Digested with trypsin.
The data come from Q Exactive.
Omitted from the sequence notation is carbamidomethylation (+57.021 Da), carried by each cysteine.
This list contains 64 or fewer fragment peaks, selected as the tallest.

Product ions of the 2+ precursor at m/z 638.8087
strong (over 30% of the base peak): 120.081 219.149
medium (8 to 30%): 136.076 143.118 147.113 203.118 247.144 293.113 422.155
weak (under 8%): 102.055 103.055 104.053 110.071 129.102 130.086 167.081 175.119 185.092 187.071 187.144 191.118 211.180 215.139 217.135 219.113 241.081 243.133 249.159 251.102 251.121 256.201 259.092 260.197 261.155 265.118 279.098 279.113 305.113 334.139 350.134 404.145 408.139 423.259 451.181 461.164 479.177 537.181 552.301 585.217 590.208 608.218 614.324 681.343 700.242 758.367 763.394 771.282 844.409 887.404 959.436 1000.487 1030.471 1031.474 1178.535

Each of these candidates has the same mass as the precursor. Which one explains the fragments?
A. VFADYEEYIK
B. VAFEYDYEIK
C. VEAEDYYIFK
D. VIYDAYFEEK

Answer: A

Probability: 0.99
Fragment ions: 102.055 (Imm-E), 120.081 (Imm-F), 129.102 (y1-H2O), 130.086 (y1-NH3), 136.076 (Imm-Y), 147.113 (y1), 187.071 (int(AD)), 191.118 (int(FA-CO)), 219.113 (int(FA)), 219.149 (a2), 241.081 (int(EE-H2O)), 247.144 (b2), 251.102 (int(DY-CO)), 259.092 (int(EE)), 260.197 (y2), 265.118 (int(YE-CO)), 279.098 (int(DY)), 293.113 (int(YE)), 334.139 (int(FAD)), 350.134 (int(ADY)), 404.145 (int(YEE-H2O)), 408.139 (int(DYE)), 422.155 (int(YEE)), 423.259 (y3), 479.177 (int(ADYE)), 537.181 (int(DYEE)), 552.301 (y4), 585.217 (int(YEEY)), 681.343 (y5), 844.409 (y6), 959.436 (y7), 1030.471 (y8), 1031.474 (y8 iso1)